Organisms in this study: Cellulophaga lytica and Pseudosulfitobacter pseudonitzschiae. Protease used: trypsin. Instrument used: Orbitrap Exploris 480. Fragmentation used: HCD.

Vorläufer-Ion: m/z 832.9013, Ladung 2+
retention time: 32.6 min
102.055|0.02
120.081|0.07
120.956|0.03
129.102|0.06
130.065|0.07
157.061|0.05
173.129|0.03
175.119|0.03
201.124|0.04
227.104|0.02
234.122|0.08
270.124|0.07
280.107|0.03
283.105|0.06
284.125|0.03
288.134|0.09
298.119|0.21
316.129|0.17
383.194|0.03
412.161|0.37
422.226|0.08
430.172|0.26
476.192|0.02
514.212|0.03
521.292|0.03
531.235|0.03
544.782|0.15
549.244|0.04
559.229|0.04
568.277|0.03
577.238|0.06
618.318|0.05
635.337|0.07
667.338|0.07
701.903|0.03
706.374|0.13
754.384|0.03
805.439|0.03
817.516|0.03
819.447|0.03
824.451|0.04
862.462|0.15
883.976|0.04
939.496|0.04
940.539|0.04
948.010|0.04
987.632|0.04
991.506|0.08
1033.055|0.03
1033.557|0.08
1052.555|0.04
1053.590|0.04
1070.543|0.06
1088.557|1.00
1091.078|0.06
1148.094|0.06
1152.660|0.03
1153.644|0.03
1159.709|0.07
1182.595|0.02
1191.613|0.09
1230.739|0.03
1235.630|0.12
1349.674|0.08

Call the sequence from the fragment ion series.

The precursor has m/z 832.9013 and charge 2+, which gives a neutral mass of 1663.788 Da.

Reading the y ions from the C-terminus, with water plus a proton (19.018) as the start:
y? 422.226: +403.208 = a gap (residues unknown)
y? 521.292: +99.066 = V
y? 635.337: +114.045 = N
y? 706.374: +71.037 = A
y? 805.439: +99.065 = V
y? 862.462: +57.023 = G
y? 991.506: +129.044 = E
y? 1088.557: +97.051 = P
y? 1235.630: +147.073 = F
y? 1349.674: +114.044 = N
End of the y ladder to MH+: 315.12 = a gap that may be E + W (this step gives no order)

Reading from the N-terminal end, the b series starts at a proton (1.007):
b2 316.129: +315.122 = a gap that may be E + W (this step gives no order)
b3 430.172: +114.043 = N
b4 577.238: +147.066 = F

The steps fix {315.122}NFPEGVANV{403.208}, where a mass stands for residues that they leave open.

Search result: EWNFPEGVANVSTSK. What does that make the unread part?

315.122 Da is EW, whose residues add up to 315.122.
403.208 Da is STSK, whose residues add up to 403.207.
Its calculated mass is 1663.784 Da, and the precursor gives 1663.788.

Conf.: confident
What each peak is:
102.055: a1
120.081: immonium F
129.102: y1-H2O
227.104: int PE
284.125: int PEG
288.134: a2
298.119: b2-H2O
316.129: b2
383.194: int PEGV
412.161: b3-H2O
422.226: y4
430.172: b3
521.292: y5
544.782: y11^2
549.244: a4
559.229: b4-H2O
568.277: int PEGVAN
577.238: b4
618.318: y12^2
635.337: y6
706.374: y7
805.439: y8
862.462: y9
991.506: y10
1070.543: y11-H2O
1088.557: y11
1235.630: y12
1349.674: y13